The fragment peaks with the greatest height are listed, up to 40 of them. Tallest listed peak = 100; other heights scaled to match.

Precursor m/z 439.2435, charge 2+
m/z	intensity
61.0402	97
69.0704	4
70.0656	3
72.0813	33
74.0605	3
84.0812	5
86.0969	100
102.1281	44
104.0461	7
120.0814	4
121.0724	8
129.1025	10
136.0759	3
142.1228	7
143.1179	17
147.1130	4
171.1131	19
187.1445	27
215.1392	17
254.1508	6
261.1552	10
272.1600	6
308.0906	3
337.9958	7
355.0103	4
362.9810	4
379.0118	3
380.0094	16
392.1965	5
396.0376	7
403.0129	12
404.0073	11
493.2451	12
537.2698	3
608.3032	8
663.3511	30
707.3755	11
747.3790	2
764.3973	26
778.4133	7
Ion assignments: 147.1130 is y1 +K, 261.1552 is y2 +N, 392.1965 is y3 +M, 493.2451 is y4 +T, 663.3511 is y6 +GI, 764.3973 is y7 +T, 215.1392 is b2 +IT, 272.1600 is b3 +G, 129.1025 is y1-H2O, 254.1508 is b3-H2O, 187.1445 is a2, 143.1179 is int GI-CO, 171.1131 is int GI, 74.0605 is immonium T, 84.0812 is immonium K-NH3, 86.0969 is immonium L/I
Assignment: ITGITMNK - 0.99
Modifications: none | Precursor error: -1.6 ppm | Backbone bonds with an ion: 7 of 7 | Neutral mass: 876.472 Da

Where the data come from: Recorded for this sample: organism: Ixodes scapularis; material: saliva. Enzyme used for proteolysis: trypsin. Run on Q Exactive.